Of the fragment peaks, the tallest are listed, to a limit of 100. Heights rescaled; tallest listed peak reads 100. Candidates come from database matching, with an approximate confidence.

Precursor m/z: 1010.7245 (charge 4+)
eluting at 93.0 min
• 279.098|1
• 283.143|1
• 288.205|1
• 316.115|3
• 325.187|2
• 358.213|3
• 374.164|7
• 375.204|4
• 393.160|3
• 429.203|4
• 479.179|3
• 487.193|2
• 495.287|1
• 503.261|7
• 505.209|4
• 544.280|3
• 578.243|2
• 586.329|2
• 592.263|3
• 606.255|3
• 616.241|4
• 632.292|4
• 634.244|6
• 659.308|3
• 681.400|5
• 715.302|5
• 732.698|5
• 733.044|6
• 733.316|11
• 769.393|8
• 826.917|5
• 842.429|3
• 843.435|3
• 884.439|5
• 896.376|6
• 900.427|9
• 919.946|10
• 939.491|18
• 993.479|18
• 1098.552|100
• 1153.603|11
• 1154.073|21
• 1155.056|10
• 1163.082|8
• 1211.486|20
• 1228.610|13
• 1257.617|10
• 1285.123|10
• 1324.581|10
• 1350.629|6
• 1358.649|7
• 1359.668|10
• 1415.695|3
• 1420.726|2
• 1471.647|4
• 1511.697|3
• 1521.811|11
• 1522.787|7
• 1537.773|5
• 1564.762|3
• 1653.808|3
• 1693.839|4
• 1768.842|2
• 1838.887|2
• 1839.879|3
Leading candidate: TSGQMEVYDAELFNMQPLFADDAIEREPPLENQNK
Estimated confidence: 0.99
Modified residues: none
Error: +1.8 ppm
Matched intensity: 69%
Bonds covered: 18 of 34
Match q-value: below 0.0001
Measured neutral mass: 4038.869 Da
Interpreted peaks:
- 503.261: y4
- 632.292: y5
- 842.429: y7
- 939.491: y8
- 1537.773: y13
- 769.393: y13²⁺
- 826.917: y14²⁺
- 884.439: y15²⁺
- 1838.887: y16
- 919.946: y16²⁺
- 993.479: y17²⁺
- 1098.552: y19²⁺
- 732.698: y19³⁺
- 1285.123: y22²⁺
- 1358.649: y23²⁺
- 374.164: b4
- 505.209: b5
- 634.244: b6
- 733.316: b7
- 896.376: b8
- 1211.486: b11
- 1324.581: b12
- 1471.647: b13
- 1154.073: y20-NH3²⁺
- 487.193: b5-H2O
- 616.241: b6-H2O
- 715.302: b7-H2O
- 606.255: a6
- 279.098: internal YD
- 316.115: internal DAE
- 358.213: internal PLF
- 375.204: internal LFN
- 393.160: internal FNM
- 479.179: internal YDAE
- 843.435: y7 13C
- 1839.879: y16 13C

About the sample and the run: Biological source: Mus musculus. The proteins were cleaved with trypsin. The measurements used Q Exactive HF-X as the mass spectrometer and HCD for fragmentation.